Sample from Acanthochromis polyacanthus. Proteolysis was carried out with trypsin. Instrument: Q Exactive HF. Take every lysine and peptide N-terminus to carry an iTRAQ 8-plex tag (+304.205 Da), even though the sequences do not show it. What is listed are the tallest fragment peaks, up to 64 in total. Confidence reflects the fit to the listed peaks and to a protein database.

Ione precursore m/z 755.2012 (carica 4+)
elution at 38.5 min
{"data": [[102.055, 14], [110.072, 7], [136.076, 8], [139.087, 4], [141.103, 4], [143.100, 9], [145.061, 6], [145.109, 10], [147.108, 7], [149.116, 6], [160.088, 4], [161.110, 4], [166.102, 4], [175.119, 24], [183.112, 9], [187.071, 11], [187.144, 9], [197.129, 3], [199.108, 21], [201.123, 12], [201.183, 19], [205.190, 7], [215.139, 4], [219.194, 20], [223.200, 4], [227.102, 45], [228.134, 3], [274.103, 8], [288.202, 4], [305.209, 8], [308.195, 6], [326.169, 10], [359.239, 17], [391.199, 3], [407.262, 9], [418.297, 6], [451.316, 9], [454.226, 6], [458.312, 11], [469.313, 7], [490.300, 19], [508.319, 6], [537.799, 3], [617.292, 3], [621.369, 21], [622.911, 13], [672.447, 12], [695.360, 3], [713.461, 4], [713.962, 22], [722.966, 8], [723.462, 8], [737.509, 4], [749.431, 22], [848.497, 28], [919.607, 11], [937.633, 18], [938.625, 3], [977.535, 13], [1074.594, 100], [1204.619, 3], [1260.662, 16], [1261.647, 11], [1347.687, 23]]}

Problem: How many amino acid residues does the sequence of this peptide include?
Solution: 22 residues long.

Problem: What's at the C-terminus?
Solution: Arginine (R)

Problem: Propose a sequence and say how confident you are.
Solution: KLSPPLVTLLSGEPEVQYVALR 0.99

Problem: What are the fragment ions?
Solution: 102.055 (Imm-E), 136.076 (Imm-Y), 145.061 (internal-SG), 175.119 (y1), 183.112 (internal-LS-H2O), 187.071 (internal-GE), 187.144 (internal-TL-CO), 197.129 (internal-TL-H2O), 199.108 (internal-EP-CO), 201.123 (internal-LS), 215.139 (internal-TL), 227.102 (internal-EP), 228.134 (internal-VQ), 274.103 (internal-SGE), 288.202 (y2), 308.195 (internal-PPL), 326.169 (internal-PEV), 359.239 (y3), 391.199 (internal-VQY), 407.262 (internal-PPLV), 454.226 (internal-PEVQ), 458.312 (y4), 469.313 (b3++), 537.799 (y9++), 617.292 (internal-PEVQY), 621.369 (y5), 622.911 (b6++), 672.447 (b7++), 713.962 (b8-H2O++), 722.966 (b8++), 723.462 (b8++ iso1), 737.509 (b1), 749.431 (y6), 848.497 (y7), 919.607 (b3-H2O), 937.633 (b3), 977.535 (y8), 1074.594 (y9), 1260.662 (y11), 1347.687 (y12)

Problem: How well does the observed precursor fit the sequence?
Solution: -1.0 ppm, based on a calculated m/z of 755.2019.